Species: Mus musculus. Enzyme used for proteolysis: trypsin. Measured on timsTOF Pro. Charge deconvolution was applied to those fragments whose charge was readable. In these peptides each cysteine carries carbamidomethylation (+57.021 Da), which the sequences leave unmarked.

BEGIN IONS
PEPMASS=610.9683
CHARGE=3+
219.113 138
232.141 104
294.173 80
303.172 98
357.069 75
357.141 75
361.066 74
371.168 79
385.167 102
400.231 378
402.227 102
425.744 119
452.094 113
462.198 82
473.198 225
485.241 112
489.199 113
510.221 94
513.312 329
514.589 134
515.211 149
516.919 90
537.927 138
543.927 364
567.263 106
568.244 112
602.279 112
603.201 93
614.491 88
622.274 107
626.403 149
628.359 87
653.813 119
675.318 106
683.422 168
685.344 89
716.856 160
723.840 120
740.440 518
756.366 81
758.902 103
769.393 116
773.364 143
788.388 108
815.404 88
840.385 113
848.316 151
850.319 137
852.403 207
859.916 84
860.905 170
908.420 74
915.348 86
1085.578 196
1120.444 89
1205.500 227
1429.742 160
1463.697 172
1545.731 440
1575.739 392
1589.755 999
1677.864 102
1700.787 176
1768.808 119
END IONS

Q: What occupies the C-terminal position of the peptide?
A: It is arginine (R).

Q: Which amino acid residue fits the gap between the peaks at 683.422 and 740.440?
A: The separation is 57.018, consistent with glycine (G) at residue mass 57.021.

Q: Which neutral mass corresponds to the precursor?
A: Subtract 1.00728 from the m/z and multiply the result by 3: 1829.883 Da.

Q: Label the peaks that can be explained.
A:
232.141  y2 +GR
303.172  y3 +A
400.231  y4 +P
513.312  y5 +I
626.403  y6 +L
683.422  y7 +G
740.440  y8 +G
1429.742  y14
1589.755  y15 +C
1205.500  b11
1700.787  y16-NH3
473.198  b8-H2O++
756.366  b14-NH3++

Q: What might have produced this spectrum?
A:
#1 IQCGCKDTQGGLIPAGR, almost certain